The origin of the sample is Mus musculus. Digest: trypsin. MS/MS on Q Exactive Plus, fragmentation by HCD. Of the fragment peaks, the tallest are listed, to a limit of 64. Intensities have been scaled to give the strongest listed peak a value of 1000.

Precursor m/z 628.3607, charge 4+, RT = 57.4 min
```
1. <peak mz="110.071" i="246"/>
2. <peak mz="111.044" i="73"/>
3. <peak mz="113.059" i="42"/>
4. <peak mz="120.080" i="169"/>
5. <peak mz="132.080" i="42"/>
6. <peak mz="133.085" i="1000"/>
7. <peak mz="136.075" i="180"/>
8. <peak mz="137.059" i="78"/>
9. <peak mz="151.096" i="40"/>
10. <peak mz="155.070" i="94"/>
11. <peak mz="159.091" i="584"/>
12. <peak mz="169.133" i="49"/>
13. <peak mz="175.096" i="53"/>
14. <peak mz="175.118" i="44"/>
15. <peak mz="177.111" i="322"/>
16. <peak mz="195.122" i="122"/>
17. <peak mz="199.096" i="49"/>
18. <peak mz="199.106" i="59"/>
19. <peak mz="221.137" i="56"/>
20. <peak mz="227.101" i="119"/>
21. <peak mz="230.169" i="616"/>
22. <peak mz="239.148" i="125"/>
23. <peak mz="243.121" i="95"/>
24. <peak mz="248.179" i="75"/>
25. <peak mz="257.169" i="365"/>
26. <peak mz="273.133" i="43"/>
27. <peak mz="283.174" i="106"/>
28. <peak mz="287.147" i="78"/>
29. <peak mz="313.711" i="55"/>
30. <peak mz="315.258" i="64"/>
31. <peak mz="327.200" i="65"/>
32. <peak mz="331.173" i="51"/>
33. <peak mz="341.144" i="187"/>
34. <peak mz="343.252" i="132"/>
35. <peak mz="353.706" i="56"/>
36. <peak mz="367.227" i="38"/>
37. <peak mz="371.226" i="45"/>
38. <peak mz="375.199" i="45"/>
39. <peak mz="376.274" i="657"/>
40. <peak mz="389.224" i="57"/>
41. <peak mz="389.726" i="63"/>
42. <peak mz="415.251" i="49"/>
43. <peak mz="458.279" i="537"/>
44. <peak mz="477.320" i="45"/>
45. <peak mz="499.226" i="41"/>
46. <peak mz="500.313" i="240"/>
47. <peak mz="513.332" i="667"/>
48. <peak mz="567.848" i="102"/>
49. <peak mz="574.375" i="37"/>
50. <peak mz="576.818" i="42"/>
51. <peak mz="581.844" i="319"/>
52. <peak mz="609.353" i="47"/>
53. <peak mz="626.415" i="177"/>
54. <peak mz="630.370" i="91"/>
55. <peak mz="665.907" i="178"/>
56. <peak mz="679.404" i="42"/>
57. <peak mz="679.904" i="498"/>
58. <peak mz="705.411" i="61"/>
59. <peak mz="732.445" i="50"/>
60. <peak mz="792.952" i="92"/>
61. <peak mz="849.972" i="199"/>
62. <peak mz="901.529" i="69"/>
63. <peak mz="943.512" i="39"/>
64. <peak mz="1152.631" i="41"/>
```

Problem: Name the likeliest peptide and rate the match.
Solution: (+229.16)-LDPSK(+229.16)YPVPENWLHK(+229.16) [0.99]

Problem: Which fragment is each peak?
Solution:
- 376.274: y1
- 513.332: y2
- 257.169: y2 2+
- 626.415: y3
- 313.711: y3 2+
- 1152.631: y7
- 576.818: y7 2+
- 343.252: b1
- 458.279: b2
- 500.313: b5 2+
- 581.844: b6 2+
- 630.370: b7 2+
- 679.904: b8 2+
- 792.952: b10 2+
- 849.972: b11 2+
- 315.258: a1
- 199.106: internal PE-CO
- 227.101: internal PE
- 341.144: internal PEN
- 705.411: internal PSK(+229.16)Y
- 901.529: internal PSK(+229.16)YPV
- 110.071: immonium H
- 136.075: immonium Y
- 159.091: immonium W
- 230.169: cleaved tag

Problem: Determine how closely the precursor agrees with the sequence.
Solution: Against the calculated m/z of 628.3648, the error is -6.6 ppm.

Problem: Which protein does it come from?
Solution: Flap endonuclease 1 (Fen1, P39749), residues 261 to 275.